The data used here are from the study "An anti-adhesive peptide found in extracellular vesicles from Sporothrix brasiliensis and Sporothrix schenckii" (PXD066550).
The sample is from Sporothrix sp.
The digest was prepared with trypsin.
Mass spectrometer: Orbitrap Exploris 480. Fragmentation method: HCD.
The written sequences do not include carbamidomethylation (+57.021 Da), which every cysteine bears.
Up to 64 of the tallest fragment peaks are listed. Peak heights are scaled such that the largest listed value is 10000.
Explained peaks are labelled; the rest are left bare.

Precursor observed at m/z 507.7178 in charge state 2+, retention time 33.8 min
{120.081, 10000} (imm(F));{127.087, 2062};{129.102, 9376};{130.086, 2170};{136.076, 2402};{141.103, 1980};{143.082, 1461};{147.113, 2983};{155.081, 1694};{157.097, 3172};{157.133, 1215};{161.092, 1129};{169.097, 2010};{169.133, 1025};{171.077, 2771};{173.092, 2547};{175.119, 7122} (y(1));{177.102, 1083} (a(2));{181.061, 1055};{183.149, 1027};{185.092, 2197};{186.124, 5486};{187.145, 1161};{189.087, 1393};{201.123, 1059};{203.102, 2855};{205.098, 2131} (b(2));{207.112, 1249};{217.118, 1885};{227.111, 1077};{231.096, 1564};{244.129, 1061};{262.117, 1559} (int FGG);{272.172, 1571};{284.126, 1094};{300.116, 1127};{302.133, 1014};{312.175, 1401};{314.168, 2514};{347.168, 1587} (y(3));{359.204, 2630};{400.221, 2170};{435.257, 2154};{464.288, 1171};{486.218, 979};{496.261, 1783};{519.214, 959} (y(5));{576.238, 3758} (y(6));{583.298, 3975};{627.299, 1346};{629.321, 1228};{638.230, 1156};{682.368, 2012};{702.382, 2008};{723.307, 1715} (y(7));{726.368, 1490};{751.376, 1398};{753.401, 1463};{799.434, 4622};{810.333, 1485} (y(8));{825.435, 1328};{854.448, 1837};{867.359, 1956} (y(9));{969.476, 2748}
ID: FGSFGGDGDR [99%]
Precursor mass error: +0.8 ppm
Bond coverage: 7 of 9
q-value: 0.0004
Observed mass: 1013.421 Da
Order taken from the database: G6-D7, G8-D9
Apparently also in the isolation window: PSTEAIDDTKDTAVSHSPR (4+), giving b(2) 185.092, y(2) 272.172, y(3) 359.204, b(5) 486.218, y(4) 496.261, y(5) 583.298, y(6) 682.368, y(7) 753.401, y(8) 854.448, y(9) 969.476